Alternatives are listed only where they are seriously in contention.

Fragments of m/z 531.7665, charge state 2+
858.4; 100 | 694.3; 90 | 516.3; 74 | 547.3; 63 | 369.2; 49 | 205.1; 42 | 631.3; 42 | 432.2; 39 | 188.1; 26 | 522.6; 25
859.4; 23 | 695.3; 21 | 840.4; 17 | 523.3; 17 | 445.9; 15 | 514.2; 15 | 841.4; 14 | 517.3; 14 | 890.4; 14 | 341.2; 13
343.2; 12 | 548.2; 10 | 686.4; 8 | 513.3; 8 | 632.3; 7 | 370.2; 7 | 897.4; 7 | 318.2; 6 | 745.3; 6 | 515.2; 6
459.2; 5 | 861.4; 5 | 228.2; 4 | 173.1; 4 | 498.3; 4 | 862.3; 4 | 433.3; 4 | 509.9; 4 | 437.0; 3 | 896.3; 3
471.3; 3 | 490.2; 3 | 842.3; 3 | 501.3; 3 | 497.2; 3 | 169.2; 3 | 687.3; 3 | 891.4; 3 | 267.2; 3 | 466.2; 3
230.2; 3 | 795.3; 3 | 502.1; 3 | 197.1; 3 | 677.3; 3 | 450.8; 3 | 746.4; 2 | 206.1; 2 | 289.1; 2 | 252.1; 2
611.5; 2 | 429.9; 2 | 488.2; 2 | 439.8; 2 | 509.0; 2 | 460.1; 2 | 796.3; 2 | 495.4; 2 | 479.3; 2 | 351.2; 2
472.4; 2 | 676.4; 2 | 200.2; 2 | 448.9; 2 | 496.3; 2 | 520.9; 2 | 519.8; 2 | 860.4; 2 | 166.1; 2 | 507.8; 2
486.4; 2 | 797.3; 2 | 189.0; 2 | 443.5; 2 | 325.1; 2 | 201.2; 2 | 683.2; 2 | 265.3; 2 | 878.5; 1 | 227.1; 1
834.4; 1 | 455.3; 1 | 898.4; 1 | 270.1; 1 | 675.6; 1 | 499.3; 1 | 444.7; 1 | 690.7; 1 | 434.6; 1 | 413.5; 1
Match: ATPVFDNIW
Posterior probability: 50%
Runners-up: ATPVFDNLW [50%]
Neutral mass: 1061.518 Da
Peaks accounted for (top candidate): b2 at 173.1; y1-17 at 188.1; y1 at 205.1; b3-18 at 252.1; y2 at 318.2; a4 at 341.2; b4 at 369.2; b4 M+1 at 370.2; y3 at 432.2; y3 M+1 at 433.3; a5 at 488.2; b5-18 at 498.3; b5-18 M+1 at 499.3; b5 at 516.3; b5 M+1 at 517.3; parent-18^2+ at 522.6; y4 at 547.3; y4 M+1 at 548.2; b6 at 631.3; b6 M+1 at 632.3; y5-17 at 677.3; y5 at 694.3; y5 M+1 at 695.3; b7 at 745.3; b7 M+1 at 746.4; b8-18 at 840.4; b8 at 858.4; b8 M+1 at 859.4; y7 at 890.4; y7 M+1 at 891.4

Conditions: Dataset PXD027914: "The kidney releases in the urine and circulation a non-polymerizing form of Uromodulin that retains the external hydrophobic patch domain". The sample comes from Homo sapiens. Conditions of this sample: method: Orbitrap Fusion Lumos, chymotrypsin digest, CID. The digestion used chymotrypsin. Fragmentation: CID. Fragments were measured at unit resolution, so match them within 0.5 m/z.